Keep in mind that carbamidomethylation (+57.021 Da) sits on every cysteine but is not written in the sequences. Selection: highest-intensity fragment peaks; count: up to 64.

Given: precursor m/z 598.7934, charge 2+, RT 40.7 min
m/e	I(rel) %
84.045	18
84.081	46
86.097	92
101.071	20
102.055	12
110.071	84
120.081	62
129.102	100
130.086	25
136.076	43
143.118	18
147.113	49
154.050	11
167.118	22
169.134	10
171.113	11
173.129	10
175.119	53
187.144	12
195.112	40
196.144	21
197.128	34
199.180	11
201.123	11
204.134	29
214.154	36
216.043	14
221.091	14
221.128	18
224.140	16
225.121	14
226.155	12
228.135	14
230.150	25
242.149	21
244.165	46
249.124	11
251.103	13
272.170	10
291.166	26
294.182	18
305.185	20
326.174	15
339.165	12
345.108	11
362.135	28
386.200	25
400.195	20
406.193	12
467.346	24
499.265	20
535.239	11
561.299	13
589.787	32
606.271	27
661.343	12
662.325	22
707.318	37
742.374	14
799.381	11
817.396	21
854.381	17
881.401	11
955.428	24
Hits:
  QLTFTAEDSGK (99%)
Theoretical neutral mass: 1195.5721 Da
Precursor error: +0.1 ppm
Matched intensity: 46%
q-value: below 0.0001
Peak assignments: 147.113 -> y1, 204.134 -> y2, 291.166 -> y3, 406.193 -> y4, 535.239 -> y5, 606.271 -> y6, 707.318 -> y7, 854.381 -> y8, 955.428 -> y9, 242.149 -> b2, 129.102 -> y1-H2O, 130.086 -> y1-NH3, 224.140 -> b2-H2O, 225.121 -> b2-NH3, 326.174 -> b3-NH3, 101.071 -> a1, 214.154 -> a2, 589.787 -> precursor-H2O 2+, 84.045 -> imm. E-H2O, 84.081 -> imm. K-NH3, 86.097 -> imm. L/I, 102.055 -> imm. E, 120.081 -> imm. F

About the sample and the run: organism=Mus musculus. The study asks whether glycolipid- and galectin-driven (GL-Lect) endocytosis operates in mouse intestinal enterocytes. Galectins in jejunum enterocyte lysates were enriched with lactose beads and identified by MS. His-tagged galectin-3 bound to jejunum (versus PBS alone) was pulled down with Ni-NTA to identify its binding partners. Sample details: strain: C57BL/6; material: jejunum enterocytes. Proteins were proteolysed with trypsin. Fragmentation was done with HCD.